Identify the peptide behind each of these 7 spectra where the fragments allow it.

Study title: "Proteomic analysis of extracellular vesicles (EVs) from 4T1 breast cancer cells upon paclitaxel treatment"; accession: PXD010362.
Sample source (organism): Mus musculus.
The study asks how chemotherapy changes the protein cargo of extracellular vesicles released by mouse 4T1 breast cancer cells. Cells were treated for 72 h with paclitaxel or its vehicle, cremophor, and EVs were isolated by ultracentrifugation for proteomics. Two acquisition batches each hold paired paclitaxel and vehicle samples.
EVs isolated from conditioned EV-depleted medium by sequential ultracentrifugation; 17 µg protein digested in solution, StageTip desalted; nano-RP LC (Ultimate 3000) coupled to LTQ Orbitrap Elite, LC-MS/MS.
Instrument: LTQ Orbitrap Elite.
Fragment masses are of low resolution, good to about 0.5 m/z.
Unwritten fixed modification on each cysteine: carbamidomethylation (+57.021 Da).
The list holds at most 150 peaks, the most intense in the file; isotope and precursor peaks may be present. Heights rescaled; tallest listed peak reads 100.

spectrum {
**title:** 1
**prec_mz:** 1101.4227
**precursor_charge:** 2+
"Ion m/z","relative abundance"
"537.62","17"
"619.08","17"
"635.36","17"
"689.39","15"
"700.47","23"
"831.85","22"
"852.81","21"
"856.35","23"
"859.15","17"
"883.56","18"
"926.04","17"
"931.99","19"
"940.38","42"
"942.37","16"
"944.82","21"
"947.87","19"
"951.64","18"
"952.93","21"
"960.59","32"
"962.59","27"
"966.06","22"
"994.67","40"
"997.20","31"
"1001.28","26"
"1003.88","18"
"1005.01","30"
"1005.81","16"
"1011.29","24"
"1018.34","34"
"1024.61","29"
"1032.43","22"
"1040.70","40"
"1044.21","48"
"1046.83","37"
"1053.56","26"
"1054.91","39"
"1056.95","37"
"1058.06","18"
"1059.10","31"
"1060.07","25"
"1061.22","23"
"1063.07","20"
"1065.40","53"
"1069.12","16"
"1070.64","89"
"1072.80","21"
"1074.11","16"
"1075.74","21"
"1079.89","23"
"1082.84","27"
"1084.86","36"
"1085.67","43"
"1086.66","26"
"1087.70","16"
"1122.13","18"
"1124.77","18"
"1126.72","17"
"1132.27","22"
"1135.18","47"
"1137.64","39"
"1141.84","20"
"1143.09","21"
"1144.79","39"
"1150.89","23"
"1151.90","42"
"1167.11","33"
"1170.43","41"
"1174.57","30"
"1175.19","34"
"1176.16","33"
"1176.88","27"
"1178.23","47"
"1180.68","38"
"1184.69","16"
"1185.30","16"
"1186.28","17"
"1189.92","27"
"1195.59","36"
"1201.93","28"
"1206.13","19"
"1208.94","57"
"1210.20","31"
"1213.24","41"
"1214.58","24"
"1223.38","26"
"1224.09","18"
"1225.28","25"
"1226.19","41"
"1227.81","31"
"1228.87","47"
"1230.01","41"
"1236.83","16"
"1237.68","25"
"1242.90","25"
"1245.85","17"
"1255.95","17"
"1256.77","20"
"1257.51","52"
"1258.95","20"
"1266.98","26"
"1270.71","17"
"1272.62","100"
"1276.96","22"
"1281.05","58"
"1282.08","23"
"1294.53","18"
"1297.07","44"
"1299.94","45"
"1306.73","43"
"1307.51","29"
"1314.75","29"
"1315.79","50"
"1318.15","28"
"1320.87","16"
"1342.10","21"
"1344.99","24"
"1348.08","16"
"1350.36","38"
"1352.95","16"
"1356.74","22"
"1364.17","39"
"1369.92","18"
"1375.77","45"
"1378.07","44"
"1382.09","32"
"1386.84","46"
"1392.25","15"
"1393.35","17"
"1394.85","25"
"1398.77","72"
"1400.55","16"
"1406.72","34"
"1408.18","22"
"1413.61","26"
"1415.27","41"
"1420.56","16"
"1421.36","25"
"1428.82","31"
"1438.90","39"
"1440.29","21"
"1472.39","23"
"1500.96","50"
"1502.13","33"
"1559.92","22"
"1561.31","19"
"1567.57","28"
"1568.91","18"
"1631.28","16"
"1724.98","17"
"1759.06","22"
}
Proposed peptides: no peptide assigned

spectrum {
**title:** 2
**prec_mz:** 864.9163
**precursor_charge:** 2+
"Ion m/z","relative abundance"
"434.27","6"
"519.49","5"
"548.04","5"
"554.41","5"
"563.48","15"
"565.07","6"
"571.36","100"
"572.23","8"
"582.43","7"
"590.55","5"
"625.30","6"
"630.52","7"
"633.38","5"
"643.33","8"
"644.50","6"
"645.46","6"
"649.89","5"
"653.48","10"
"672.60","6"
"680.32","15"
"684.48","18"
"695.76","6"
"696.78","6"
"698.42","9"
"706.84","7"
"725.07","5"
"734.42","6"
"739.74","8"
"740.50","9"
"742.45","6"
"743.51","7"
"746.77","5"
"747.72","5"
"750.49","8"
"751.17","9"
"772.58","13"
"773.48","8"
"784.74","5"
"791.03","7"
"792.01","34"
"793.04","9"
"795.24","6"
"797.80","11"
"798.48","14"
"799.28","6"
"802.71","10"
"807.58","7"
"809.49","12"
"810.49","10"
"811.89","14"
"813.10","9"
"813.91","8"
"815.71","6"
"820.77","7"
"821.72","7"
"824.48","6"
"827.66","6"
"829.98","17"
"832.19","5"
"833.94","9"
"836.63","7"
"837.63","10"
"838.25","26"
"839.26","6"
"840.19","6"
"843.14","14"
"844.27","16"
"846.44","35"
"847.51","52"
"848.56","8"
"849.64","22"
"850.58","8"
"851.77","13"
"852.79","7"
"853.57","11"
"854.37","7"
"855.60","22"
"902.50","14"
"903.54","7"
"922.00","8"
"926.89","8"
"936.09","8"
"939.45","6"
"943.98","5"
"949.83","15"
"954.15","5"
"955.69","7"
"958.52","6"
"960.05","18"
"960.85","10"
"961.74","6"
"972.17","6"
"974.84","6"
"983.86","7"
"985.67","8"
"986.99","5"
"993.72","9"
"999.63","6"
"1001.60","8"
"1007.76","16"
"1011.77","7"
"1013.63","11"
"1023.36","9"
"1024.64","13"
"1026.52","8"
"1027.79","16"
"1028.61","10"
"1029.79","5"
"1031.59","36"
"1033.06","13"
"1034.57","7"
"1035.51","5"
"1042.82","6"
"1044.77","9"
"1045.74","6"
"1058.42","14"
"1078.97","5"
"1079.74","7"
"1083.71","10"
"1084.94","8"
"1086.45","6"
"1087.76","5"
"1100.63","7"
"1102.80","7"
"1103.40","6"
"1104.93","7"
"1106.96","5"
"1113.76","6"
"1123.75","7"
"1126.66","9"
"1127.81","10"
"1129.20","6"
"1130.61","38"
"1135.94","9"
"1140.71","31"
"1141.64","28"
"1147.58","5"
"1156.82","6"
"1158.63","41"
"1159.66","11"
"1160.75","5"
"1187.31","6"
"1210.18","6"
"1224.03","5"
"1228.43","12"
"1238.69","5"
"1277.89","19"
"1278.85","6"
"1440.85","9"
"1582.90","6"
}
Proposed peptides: unidentified

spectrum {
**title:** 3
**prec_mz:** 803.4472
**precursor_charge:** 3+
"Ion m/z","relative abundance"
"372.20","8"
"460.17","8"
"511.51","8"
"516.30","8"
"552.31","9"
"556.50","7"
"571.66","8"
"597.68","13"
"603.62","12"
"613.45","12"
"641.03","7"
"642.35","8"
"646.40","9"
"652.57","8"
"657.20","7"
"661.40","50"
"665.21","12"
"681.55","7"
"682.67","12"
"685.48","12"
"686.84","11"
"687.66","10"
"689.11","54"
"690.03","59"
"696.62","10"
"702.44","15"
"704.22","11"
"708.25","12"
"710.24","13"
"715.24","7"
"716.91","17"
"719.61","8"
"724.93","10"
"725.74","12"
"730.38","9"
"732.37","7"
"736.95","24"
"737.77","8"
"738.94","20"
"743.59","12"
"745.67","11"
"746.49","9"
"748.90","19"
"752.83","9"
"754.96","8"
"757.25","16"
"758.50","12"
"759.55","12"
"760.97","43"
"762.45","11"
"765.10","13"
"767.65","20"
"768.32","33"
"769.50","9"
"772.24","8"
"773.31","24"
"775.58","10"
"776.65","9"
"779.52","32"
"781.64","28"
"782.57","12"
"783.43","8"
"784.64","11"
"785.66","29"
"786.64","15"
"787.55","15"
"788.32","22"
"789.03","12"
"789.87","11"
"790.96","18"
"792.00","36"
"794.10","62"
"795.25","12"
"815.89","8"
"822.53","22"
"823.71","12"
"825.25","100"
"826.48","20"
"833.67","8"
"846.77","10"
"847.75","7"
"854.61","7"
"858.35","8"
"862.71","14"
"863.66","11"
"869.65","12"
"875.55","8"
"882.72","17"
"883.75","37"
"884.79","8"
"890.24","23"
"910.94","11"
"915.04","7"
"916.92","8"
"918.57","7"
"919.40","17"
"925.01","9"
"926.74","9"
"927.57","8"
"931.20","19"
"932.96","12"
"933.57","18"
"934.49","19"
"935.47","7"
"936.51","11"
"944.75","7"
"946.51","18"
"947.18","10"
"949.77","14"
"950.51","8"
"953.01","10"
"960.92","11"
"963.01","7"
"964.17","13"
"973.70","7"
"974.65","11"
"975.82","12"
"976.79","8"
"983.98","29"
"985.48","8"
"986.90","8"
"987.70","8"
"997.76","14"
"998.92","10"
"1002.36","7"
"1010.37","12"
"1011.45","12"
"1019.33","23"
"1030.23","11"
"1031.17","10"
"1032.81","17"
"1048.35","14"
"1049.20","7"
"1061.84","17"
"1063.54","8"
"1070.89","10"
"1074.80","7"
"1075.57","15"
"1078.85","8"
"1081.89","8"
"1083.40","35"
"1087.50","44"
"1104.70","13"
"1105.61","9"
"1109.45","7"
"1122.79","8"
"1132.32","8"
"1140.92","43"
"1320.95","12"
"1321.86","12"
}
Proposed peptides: {"KALEEAGFKLPCQ(+0.98)LHQVIVAR": "75%", "KALEEAGFKLPCQLHQ(+0.98)VIVAR": "10%"}
Explained peaks, assuming the first: 685.48 (y6); 822.53 (y7); 661.40 (y11++); 883.75 (y15++); 983.98 (y17++); 1140.92 (y20++); 760.97 (y20+++); 642.35 (b6); 974.65 (b9); 1087.50 (b10); 794.10 (b14++); 862.71 (b15++); 926.74 (b16++); 1032.81 (b18++); 689.11 (b18+++); 918.57 (y8-NH3); 823.71 (y7 isotope)

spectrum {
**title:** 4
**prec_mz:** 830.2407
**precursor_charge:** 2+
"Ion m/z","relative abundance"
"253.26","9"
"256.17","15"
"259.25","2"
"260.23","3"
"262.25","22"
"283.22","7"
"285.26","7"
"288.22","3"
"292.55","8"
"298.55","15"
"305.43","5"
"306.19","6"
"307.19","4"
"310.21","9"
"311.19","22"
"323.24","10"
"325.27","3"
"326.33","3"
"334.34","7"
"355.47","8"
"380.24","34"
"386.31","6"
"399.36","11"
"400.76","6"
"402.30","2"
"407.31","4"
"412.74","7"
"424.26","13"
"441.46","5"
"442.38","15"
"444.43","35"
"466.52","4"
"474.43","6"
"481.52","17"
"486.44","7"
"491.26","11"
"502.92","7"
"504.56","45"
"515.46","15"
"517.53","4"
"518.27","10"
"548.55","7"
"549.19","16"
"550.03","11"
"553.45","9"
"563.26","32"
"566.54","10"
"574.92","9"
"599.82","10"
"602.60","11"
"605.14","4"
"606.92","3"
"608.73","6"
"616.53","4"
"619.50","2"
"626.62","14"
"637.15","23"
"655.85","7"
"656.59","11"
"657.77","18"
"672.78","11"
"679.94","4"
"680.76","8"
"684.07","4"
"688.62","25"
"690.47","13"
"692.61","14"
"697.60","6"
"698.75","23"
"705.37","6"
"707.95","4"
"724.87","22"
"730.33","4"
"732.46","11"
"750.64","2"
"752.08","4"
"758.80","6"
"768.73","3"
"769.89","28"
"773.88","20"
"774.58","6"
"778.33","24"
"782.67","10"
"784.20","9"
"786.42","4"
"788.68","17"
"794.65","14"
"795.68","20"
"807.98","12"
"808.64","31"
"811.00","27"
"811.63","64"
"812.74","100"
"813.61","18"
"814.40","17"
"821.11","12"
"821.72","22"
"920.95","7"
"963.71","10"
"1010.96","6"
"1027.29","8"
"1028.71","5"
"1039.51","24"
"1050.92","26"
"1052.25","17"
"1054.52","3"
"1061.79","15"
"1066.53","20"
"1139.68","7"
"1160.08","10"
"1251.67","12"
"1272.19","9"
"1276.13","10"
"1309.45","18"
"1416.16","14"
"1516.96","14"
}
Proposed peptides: unassigned

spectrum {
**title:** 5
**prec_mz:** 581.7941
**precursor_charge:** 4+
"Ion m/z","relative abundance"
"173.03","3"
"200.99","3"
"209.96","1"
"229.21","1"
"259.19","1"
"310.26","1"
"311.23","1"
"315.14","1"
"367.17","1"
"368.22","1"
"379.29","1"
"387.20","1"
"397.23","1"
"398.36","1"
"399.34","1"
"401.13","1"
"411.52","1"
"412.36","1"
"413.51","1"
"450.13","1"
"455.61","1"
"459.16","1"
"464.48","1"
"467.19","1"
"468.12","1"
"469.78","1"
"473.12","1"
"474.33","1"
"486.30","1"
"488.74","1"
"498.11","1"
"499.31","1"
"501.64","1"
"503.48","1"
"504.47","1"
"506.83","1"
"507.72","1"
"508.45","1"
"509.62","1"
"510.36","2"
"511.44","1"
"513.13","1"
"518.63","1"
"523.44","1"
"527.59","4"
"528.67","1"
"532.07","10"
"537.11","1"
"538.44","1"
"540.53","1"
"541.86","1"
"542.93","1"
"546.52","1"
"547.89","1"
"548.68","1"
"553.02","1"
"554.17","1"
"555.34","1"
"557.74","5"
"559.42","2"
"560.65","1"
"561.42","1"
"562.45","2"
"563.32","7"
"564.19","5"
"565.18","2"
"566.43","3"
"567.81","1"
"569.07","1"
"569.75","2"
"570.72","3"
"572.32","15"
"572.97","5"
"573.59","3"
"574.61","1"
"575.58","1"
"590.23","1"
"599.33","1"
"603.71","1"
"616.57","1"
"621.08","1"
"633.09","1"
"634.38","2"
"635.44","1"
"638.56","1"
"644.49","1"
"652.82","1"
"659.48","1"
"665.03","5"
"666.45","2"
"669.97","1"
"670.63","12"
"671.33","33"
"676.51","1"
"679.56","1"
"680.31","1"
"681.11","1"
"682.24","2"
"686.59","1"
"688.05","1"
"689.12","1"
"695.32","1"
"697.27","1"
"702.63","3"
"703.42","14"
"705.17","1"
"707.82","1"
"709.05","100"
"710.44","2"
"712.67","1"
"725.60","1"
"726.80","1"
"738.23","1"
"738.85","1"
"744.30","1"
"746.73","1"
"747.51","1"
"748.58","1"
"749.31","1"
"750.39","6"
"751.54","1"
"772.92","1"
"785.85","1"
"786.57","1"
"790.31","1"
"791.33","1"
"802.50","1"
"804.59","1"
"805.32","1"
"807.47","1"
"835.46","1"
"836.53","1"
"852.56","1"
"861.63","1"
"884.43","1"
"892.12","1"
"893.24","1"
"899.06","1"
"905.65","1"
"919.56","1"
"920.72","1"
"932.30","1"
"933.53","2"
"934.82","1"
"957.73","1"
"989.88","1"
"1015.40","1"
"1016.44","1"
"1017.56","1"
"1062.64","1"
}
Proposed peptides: no peptide assigned

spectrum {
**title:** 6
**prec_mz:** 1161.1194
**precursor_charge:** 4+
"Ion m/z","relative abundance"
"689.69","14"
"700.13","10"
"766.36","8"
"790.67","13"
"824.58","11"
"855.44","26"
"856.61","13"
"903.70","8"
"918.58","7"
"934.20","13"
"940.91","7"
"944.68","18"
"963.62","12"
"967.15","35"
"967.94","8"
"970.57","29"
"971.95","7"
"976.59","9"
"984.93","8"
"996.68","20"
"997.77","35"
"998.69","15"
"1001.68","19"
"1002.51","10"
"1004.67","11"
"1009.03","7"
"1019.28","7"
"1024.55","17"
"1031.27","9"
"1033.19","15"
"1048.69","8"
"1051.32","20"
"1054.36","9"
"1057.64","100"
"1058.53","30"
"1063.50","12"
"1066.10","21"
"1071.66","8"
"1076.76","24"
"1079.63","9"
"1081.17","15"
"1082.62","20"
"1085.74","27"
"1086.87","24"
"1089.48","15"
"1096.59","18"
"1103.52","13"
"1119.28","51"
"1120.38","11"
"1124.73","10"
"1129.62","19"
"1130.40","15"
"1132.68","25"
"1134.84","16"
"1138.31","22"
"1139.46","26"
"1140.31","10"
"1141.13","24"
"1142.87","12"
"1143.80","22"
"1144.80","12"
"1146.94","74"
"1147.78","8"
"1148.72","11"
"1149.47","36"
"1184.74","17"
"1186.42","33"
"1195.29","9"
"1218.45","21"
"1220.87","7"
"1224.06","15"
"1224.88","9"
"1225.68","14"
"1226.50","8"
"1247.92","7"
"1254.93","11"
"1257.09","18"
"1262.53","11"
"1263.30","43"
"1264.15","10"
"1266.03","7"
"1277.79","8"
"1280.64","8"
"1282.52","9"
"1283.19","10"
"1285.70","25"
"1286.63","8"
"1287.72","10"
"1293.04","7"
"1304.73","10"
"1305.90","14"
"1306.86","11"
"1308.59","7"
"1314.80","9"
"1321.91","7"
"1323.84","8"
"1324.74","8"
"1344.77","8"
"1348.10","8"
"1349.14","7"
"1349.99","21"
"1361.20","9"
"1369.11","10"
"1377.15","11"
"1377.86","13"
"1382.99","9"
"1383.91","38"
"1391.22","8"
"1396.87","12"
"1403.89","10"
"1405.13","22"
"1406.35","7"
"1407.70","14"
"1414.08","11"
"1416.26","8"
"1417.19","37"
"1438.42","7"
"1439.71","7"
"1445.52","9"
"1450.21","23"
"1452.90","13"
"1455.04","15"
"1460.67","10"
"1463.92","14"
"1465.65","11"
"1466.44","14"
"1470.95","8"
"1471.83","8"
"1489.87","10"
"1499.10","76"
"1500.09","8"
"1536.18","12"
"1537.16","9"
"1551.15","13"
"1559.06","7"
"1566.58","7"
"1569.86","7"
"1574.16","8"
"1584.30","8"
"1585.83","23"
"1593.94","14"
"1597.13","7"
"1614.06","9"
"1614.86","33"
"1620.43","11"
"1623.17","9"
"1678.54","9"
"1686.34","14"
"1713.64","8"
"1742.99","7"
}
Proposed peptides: no peptide assigned

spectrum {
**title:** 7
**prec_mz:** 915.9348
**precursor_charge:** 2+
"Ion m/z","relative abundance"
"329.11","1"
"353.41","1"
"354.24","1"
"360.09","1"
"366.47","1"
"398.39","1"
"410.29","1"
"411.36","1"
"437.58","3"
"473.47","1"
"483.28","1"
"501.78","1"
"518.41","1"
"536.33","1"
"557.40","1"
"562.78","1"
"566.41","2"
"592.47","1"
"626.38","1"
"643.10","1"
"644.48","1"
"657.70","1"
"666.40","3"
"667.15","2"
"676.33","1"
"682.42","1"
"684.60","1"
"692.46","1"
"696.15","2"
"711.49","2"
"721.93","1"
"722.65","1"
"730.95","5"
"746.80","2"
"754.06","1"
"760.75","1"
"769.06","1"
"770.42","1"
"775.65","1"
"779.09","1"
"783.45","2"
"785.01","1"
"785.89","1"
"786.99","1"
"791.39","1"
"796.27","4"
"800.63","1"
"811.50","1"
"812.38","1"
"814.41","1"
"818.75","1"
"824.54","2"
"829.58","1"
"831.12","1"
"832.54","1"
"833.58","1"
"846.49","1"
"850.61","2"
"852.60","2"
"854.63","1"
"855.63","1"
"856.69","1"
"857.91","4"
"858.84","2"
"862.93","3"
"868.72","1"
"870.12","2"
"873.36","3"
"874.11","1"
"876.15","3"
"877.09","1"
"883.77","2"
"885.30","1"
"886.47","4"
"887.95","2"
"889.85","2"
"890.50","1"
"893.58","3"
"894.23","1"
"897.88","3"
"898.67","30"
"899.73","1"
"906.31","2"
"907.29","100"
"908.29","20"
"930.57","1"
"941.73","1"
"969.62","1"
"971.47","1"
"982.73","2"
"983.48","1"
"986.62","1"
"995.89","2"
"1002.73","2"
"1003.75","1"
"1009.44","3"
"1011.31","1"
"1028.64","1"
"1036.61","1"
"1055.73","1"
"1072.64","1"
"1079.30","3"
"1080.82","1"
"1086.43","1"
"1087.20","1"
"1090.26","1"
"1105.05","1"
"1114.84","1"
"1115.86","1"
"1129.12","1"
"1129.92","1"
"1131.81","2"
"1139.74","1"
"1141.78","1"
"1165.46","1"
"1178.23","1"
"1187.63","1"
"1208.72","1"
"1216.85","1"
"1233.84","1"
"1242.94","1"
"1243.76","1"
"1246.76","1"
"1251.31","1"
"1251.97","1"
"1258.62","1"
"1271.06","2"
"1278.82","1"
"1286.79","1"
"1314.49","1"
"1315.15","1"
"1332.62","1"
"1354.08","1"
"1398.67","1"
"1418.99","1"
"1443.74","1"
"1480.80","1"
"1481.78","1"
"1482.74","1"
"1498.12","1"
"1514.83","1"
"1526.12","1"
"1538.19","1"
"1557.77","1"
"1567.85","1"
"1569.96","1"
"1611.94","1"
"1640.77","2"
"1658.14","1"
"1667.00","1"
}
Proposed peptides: none found